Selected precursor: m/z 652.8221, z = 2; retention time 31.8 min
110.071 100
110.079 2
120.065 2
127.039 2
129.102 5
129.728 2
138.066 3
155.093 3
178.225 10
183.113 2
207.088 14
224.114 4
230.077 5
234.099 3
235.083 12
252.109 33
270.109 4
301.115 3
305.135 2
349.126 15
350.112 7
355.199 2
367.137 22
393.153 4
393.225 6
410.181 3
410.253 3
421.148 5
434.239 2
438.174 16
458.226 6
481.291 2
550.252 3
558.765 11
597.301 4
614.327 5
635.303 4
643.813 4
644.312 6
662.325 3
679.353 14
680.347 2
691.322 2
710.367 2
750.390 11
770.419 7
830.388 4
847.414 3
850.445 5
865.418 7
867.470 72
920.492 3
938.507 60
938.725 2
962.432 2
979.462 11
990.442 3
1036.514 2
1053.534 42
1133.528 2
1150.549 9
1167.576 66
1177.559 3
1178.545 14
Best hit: HNDAPGVRPGDLG, 99%
Modified residues: none
Cleavages seen: 8 of 12
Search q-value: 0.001
Source protein: Predicted protein (LOC123410370, F2D3S4)
Protein positions: 126-138
Residues whose order the peaks leave open: G6-V7, P9-D11, L12-G13
Matched peaks:
- 458.23: y5
- 614.33: y6
- 770.42: y8
- 867.47: y9
- 434.24: y9++
- 938.51: y10
- 1053.53: y11
- 1167.58: y12
- 252.11: b2
- 367.14: b3
- 438.17: b4
- 691.32: b7
- 847.41: b8
- 558.77: b11++
- 597.30: y6-NH3
- 850.45: y9-NH3
- 920.49: y10-H2O
- 1036.51: y11-NH3
- 1150.55: y12-NH3
- 234.10: b2-H2O
- 235.08: b2-NH3
- 349.13: b3-H2O
- 350.11: b3-NH3
- 421.15: b4-NH3
- 830.39: b8-NH3
- 550.25: b11-NH3++
- 224.11: a2
- 410.18: a4
- 643.81: prec-H2O++
- 644.31: prec-NH3++
- 230.08: int(ND)
- 270.11: int(PGD)
- 301.12: int(NDA)
- 410.25: int(PGVR)
- 110.07: immonium H

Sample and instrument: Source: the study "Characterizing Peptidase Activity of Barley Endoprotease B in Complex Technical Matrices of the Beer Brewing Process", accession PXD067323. The study covers Hordeum vulgare subsp. vulgare and Komagataella phaffii. Proteolytic digestion was not part of the sample preparation. Instrument: Orbitrap Fusion Lumos; fragmentation: HCD.